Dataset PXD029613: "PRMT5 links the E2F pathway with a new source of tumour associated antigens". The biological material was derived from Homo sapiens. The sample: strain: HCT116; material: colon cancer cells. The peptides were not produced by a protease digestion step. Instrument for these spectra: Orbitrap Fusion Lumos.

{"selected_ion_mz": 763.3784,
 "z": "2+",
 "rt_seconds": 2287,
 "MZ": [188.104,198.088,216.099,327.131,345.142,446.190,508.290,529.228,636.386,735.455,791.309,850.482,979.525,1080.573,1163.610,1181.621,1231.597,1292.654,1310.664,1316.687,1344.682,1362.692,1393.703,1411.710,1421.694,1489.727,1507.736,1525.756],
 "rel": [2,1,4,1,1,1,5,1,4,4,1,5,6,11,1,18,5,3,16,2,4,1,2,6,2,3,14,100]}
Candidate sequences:
#1 NTETTEDVKGRIY [99%]
Formula: C64H104N18O25 | Calculated mass: 1524.7420 Da | Bond coverage: 11 of 12 | From protein: Condensin complex subunit 1 (NCAPD2, Q15021) | Protein positions: 509-521 | Protein's organism: Homo sapiens | Measured neutral mass: 1524.742 Da
Marked peaks: 188.104 is a2, 198.088 is b2-H2O, 216.099 is b2, 327.131 is b3-H2O, 345.142 is b3, 446.190 is b4, 508.290 is y4, 529.228 is b5-H2O, 636.386 is y5, 735.455 is y6, 791.309 is b7, 850.482 is y7, 979.525 is y8, 1080.573 is y9, 1163.610 is y10-H2O, 1181.621 is y10, 1231.597 is b11, 1292.654 is y11-H2O, 1310.664 is y11, 1316.687 is a12, 1344.682 is b12, 1393.703 is y12-H2O, 1411.710 is y12, 1525.756 is parent